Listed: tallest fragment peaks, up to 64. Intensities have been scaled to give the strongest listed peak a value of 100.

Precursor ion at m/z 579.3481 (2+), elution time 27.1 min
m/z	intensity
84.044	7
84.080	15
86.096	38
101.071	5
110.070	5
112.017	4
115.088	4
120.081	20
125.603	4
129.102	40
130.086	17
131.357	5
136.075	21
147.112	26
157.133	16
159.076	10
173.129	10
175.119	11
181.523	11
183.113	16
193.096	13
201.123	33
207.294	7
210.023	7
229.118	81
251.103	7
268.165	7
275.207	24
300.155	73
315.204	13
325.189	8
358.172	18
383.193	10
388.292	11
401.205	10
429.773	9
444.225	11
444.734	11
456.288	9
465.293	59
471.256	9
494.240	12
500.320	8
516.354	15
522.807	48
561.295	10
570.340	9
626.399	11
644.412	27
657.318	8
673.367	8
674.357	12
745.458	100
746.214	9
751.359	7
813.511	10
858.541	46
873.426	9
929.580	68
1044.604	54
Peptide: IDALTQQIKK
Probability correct: 0.99
Calculated mass: 1156.6816 Da
Cleavages seen: 9 of 9
Precursor neutral mass: 1156.682 Da
Annotated peaks:
* 84.044 = immonium Q-NH3
* 84.080 = immonium K-NH3
* 86.096 = immonium L/I
* 101.071 = immonium Q
* 129.102 = y1-H2O
* 130.086 = y1-NH3
* 147.112 = y1
* 201.123 = a2
* 229.118 = b2
* 275.207 = y2
* 300.155 = b3
* 358.172 = int. TQQ
* 388.292 = y3
* 401.205 = int. DALT
* 429.773 = y7++
* 456.288 = y8-H2O++
* 465.293 = y8++
* 471.256 = int. LTQQ
* 516.354 = y4
* 522.807 = y9++
* 570.340 = precursor-H2O++
* 644.412 = y5
* 745.458 = y6
* 858.541 = y7
* 929.580 = y8
* 1044.604 = y9

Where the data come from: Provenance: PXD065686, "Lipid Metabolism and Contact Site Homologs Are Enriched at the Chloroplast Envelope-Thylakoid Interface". Sample origin: Lathyrus oleraceus. For digestion, trypsin was used. For these measurements the instrument was Orbitrap Eclipse.